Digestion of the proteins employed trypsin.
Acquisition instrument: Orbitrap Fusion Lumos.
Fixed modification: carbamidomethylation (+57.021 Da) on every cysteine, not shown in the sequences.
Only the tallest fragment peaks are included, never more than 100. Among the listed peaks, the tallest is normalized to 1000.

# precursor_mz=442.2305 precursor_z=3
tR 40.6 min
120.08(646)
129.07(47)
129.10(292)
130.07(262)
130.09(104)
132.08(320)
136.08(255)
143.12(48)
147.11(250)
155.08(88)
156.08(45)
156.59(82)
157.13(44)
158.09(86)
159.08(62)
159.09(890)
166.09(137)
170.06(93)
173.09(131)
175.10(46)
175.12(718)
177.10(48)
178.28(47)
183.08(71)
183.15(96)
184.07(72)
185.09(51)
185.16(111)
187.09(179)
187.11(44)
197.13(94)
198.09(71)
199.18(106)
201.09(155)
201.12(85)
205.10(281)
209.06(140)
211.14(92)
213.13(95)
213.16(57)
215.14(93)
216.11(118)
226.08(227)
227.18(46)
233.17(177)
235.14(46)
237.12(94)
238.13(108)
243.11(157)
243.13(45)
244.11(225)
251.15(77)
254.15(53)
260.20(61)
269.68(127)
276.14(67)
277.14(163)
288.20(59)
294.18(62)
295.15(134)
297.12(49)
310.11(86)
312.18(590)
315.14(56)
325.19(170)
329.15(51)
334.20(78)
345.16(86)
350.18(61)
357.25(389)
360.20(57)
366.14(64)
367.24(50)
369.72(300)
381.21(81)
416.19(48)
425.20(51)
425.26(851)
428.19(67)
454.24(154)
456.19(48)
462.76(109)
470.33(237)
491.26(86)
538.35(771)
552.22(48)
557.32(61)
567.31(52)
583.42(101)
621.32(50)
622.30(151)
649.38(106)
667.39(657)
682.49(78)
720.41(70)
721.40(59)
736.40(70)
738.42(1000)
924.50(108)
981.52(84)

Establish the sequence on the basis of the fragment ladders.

The precursor m/z of 442.2305 at charge 3+ translates to a neutral mass of 1323.670 Da.

Starting from water plus a proton (19.018), the y series reads from the C-terminus:
y1 175.12: +156.10 = R
y2 312.18: +137.06 = H
y3 425.26: +113.08 = L/I
y4 538.35: +113.09 = L/I
y5 667.39: +129.04 = E
y6 738.42: +71.03 = A
y7 924.50: +186.08 = W
y8 981.52: +57.02 = G
The gap from the last y ion to the whole peptide (MH+) is 343.16, which corresponds to a gap of unknown composition

Reading, N- to C-terminus: {343.16}GWAELLHR (unresolved stretches are given as masses). Each L may be isoleucine.

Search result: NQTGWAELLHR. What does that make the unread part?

NQT accounts for the 343.16 gap (calc. 343.149).
Its calculated mass is 1323.668 Da, and the precursor gives 1323.670.

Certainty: high, 99%
Identified fragments: y1 +R 175.12, y2 +H 312.18, y2^2 156.59, y3 +L 425.26, y3^2 213.13, y4 +L 538.35, y4^2 269.68, y5 +E 667.39, y5^2 334.20, y6 +A 738.42, y6^2 369.72, y7 +W 924.50, y7^2 462.76, y8 +G 981.52, y8^2 491.26, b2 +NQ 243.11, y1-NH3 158.09, y2-NH3 295.15, y5-H2O 649.38, y5-H2O^2 325.19, y6-H2O 720.41, y6-NH3 721.40, y7-NH3^2 454.24, b2-NH3 226.08, internal TG 159.08, internal AE-CO 173.09, internal AE-H2O 183.08, internal LL-CO 199.18, internal AE 201.09, internal EL-CO 215.14, internal GW-CO 216.11, internal LL 227.18, internal EL 243.13, internal GW 244.11, internal LH 251.15, internal GWA 315.14, internal TGW 345.16, internal TGWA 416.19, imm(W) 159.09